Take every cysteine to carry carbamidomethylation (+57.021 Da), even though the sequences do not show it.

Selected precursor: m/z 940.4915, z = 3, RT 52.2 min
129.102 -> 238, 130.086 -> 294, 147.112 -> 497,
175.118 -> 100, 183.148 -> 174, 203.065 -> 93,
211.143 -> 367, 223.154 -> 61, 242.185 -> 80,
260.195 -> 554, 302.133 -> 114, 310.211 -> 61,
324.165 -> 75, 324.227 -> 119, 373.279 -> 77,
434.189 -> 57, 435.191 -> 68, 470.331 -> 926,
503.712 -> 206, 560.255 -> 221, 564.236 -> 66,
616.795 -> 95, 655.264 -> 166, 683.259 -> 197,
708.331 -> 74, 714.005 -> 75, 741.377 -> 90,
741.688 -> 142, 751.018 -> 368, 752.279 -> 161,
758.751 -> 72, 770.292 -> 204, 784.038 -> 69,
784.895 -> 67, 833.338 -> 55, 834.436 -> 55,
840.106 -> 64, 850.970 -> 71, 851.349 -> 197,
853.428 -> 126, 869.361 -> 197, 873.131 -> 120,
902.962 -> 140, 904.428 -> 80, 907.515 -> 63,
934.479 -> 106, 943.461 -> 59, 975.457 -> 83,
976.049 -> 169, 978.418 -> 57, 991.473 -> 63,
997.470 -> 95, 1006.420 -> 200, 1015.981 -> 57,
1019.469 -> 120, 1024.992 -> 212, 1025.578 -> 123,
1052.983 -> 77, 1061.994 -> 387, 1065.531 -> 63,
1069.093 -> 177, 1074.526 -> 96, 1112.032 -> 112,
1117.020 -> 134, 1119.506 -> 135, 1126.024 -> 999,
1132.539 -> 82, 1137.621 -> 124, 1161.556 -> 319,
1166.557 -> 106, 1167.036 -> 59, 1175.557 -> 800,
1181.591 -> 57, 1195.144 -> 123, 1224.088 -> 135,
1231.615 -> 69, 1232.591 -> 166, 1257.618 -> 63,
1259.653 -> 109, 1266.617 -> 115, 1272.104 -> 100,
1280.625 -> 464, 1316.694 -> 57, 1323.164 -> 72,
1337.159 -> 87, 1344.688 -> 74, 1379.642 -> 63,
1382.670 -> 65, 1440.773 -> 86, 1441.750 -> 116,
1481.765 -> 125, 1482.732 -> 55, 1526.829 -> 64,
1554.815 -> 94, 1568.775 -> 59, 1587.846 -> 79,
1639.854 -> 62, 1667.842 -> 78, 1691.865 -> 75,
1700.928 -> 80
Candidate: SDVEDHSVHLLFSANRWEQVPLIK [0.99]
Mods: none | Elemental formula: C127H195N35O38 | Theoretical neutral mass: 2818.4402 Da | Matched intensity: 72% | Bonds covered: 19 of 23 | Measured neutral mass: 2818.453 Da | Order taken from the database: S1-D2, S13-R16
Ions assigned:
129.102,y1-H2O+
130.086,y1-NH3+
147.112,y1+
183.148,internal-PL-CO
203.065,b2+
211.143,internal-PL
242.185,y2-H2O+
260.195,y2+
302.133,b3+
310.211,internal-VPL
324.165,internal-HSV
324.227,internal-PLI
373.279,y3+
470.331,y4+
503.712,b9++
560.255,b10++
616.795,b11++
655.264,a6+
683.259,b6+
752.279,b7-H2O+
770.292,b7+
840.106,y21+++
850.970,y14++
851.349,b8-H2O+
869.361,b8+
873.131,y22+++
904.428,b16++
907.515,y15++
934.479,parent-H2O+++
976.049,y16++
978.418,a9+
997.470,b17++
1006.420,b9+
1025.578,y17++
1052.983,b18-H2O++
1061.994,b18++
1069.093,y18++
1117.020,b19-H2O++
1119.506,b10+
1126.024,b19++
1137.621,y19++
1166.557,b20-H2O++
1167.036,b20-NH3++
1175.557,b20++
1195.144,y20++
1224.088,b21++
1232.591,b11+
1259.653,y21++
1272.104,b22-NH3++
1280.625,b22++
1337.159,b23++
1379.642,b12+
1440.773,y12+
1587.846,y13+
1700.928,y14+

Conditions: The biological source of the sample is Homo sapiens. Experimental condition: clinical group: histologically normal; time: fetal; material: testis; extract: basic reversed-phase peptide fractionation; method: basic reversed-phase fractionation, LTQ Orbitrap Elite; fraction: 17. Protease used: trypsin. The data were collected using HCD fragmentation.